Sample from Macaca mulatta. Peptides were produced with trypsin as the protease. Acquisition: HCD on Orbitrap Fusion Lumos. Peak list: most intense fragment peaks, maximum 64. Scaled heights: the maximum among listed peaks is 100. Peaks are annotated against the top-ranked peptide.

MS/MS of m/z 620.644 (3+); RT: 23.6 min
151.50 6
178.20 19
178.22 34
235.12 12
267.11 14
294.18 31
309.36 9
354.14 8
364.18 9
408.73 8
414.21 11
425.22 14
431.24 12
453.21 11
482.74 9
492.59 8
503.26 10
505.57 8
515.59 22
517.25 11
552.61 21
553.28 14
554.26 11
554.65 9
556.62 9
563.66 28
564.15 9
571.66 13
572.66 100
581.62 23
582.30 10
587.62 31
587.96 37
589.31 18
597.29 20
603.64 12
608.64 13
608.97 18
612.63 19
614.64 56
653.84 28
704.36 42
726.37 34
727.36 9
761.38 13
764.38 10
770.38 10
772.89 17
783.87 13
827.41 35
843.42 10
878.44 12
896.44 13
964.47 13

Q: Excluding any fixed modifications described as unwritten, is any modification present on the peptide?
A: Negative.

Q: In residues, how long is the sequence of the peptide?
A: The peptide is 17 residues long.

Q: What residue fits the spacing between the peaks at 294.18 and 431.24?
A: The match is histidine (H): gap 137.06, residue mass 137.06.

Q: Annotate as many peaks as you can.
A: 267.11 [EH internal], 294.18 [y2], 354.14 [SEH internal], 414.21 [y7(2+)], 425.22 [a4], 431.24 [y3], 453.21 [b4], 482.74 [y8(2+)], 515.59 [y14(3+)], 517.25 [b10(2+)], 554.26 [b5], 587.62 [y16(3+)], 587.96 [y16(3+)+i], 589.31 [y5], 597.29 [y11(2+)], 614.64 [precursor-18(3+)], 653.84 [y12(2+)], 704.36 [y13(2+)], 726.37 [y6], 764.38 [y14-17(2+)], 772.89 [y14(2+)], 783.87 [b15(2+)], 827.41 [y7], 878.44 [b9-18], 896.44 [b9], 964.47 [y8]

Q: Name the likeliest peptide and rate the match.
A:
1. VSEHTLGTAHTHSAHFK | 0.99